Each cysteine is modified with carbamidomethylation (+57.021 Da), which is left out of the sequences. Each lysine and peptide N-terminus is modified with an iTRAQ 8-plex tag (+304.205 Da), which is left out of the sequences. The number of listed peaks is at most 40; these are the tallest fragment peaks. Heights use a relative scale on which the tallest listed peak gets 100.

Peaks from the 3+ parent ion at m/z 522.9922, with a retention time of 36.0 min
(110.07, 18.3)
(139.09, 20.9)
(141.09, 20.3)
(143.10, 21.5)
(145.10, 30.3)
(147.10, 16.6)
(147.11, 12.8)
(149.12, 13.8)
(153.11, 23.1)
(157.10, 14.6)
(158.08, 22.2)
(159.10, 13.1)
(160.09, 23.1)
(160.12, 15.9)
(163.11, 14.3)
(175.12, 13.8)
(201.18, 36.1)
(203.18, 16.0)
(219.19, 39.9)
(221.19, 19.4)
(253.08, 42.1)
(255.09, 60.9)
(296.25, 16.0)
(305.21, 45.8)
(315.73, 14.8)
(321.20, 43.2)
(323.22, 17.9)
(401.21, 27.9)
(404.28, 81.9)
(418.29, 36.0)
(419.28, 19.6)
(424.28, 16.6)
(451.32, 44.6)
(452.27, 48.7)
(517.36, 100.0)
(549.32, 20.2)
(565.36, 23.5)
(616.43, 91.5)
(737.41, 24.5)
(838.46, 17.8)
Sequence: VIVITGDNK (high, 99%)
Molecular formula: C56[13C]14H123N17[15N]2O20
Monoisotopic mass: 1565.9602 Da
Cleavages seen: 7 of 8
Residues whose order the peaks leave open: G6-D7
Marked peaks:
ion	m/z
b1	404.28
y1	451.32
b2	517.36
y2	565.36
b3	616.43
y4	737.41
y5	838.46

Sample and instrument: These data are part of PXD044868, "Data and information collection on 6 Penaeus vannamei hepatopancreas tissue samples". The specimen is from Penaeus vannamei. Sample conditions: material: hepatopancreas; treatment: white spot syndrome virus infection; time: 12 h post infection. Digestion of the proteins employed trypsin. Measurements were performed with Q Exactive HF as the instrument.